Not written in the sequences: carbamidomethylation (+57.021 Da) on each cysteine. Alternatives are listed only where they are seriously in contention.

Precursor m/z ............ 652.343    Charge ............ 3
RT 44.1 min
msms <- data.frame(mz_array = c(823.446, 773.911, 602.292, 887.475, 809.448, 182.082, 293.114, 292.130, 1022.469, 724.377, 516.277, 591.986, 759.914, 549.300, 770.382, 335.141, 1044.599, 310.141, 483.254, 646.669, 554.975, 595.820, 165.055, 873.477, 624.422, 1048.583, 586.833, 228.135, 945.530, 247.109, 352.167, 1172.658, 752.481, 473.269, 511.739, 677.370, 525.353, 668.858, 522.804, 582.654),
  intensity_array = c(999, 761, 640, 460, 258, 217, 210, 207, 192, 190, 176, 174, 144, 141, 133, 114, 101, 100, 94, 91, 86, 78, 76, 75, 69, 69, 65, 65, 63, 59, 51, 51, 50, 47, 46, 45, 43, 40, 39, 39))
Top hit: TAGRTDPAHDVRVAVVQY
Est. probability: 0.90
Elemental formula: C84H135N27O27
Theoretical neutral mass: 1954.0021 Da
Backbone bonds with an ion: 8 of 17
Species: Homo sapiens
Neutral mass: 1954.007 Da
Marked peaks: b16++ = 823.446, b15++ = 773.911, b6 = 602.292, b17++ = 887.475, y1 = 182.082, y2-NH3 = 293.114, y2-H2O = 292.130, b10 = 1022.469, b14++ = 724.377, y9-NH3++ = 516.277, b8 = 770.382, y2 = 310.141, precursor-NH3+++ = 646.669, y9 = 1048.583, int VQ = 228.135, b10++ = 511.739, y12++ = 677.370, y12-NH3++ = 668.858

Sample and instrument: Sample from Homo sapiens. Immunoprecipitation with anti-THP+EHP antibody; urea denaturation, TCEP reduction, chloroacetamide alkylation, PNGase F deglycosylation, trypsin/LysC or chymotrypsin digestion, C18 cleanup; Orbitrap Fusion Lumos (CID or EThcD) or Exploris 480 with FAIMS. Sample details: method: Orbitrap Fusion Lumos, chymotrypsin digest, EThcD. Peptides were generated by digestion with chymotrypsin. Fragmentation | HCD.